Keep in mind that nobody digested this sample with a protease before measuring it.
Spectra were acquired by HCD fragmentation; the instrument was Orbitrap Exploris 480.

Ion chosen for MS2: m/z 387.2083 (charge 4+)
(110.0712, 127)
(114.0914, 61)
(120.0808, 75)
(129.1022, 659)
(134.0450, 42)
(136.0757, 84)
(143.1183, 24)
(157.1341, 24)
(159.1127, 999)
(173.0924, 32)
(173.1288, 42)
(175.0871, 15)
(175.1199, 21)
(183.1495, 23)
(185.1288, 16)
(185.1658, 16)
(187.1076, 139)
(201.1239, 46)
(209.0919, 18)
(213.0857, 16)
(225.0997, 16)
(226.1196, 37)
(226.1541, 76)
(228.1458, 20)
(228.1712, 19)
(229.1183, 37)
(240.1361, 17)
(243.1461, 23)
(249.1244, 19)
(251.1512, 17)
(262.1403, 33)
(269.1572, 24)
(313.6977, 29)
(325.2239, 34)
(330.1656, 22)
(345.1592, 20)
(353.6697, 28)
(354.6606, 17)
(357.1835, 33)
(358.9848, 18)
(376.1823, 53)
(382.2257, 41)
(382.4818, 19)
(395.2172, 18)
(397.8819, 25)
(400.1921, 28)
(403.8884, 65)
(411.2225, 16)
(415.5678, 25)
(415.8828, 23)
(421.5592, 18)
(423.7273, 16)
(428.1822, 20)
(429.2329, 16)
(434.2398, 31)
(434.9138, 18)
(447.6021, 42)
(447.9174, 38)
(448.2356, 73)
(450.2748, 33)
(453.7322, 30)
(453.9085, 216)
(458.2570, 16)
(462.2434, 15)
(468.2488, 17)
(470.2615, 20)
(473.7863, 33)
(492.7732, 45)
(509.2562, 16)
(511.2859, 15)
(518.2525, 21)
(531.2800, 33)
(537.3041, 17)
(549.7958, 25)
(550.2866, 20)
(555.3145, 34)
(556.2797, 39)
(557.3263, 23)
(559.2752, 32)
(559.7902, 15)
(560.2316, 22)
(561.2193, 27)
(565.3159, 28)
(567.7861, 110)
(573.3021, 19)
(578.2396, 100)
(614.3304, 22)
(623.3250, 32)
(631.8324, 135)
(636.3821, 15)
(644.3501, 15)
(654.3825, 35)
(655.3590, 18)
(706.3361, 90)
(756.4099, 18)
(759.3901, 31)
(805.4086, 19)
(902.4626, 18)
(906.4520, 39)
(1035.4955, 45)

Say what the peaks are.
y(1) +D 134.0450, y(2) +K 262.1403, y(3) +N 376.1823, y(5) +SD 578.2396, y(6) +K 706.3361, y(6)^2 353.6697, y(7) +V 805.4086, y(8) +T 906.4520, y(8)^2 453.7322, y(9) +E 1035.4955, y(9)^2 518.2525, y(10)^2 +V 567.7861, y(11)^2 +K 631.8324, y(11)^3 421.5592, y(12)^3 +P 453.9085, b(2) +SV 187.1076, y(5)-H2O 560.2316, y(5)-NH3 561.2193, y(6)-NH3^2 345.1592, y(10)-NH3^2 559.2752, y(11)-NH3^2 623.3250, a(2) 159.1127, internal-TV-CO 173.1288, internal-TV 201.1239, internal-PK 226.1541, internal-KV 228.1712, internal-VE 229.1183, internal-NK 243.1461, internal-VPK 325.2239, internal-VET 330.1656, internal-VETV 429.2329, internal-PKVET 555.3145, internal-PKVETV 654.3825

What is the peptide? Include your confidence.
SVPKVETVKSDNKD
Chance of being right: 0.99

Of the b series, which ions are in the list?
b2.

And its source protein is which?
Eukaryotic translation initiation factor 5 (EIF5, P55010, Homo sapiens), residues 410 to 423.

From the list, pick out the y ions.
y1, y2, y3, y5, y6, y7, y8, y9, y10, y11 and y12.